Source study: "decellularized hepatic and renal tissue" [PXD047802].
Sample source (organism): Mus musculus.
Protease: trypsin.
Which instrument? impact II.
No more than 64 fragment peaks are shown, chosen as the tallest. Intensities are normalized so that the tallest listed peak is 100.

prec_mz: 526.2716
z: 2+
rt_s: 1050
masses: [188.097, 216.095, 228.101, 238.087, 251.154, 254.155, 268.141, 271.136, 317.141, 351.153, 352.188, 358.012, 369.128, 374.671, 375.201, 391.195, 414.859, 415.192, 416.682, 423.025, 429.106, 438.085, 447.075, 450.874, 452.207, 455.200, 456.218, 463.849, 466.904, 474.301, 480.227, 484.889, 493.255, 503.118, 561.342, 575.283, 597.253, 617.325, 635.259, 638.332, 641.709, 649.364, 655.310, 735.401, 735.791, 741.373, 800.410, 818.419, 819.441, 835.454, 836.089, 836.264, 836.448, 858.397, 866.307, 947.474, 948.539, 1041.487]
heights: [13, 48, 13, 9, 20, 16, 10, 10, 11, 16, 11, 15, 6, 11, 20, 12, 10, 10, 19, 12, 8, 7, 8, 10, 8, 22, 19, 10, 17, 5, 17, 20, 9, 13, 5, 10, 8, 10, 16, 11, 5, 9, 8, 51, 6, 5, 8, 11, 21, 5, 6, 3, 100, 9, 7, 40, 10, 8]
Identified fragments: 474.301 is y(4)+, 561.342 is y(5)+, 735.401 is y(7)+, 836.448 is y(8)+, 216.095 is b(2)+, 317.141 is b(3)+, 947.474 is y(9)-NH3+
Shortlist: {"SQTSSSVSLR": "outside chance"}
Neutral mass: 1050.529 Da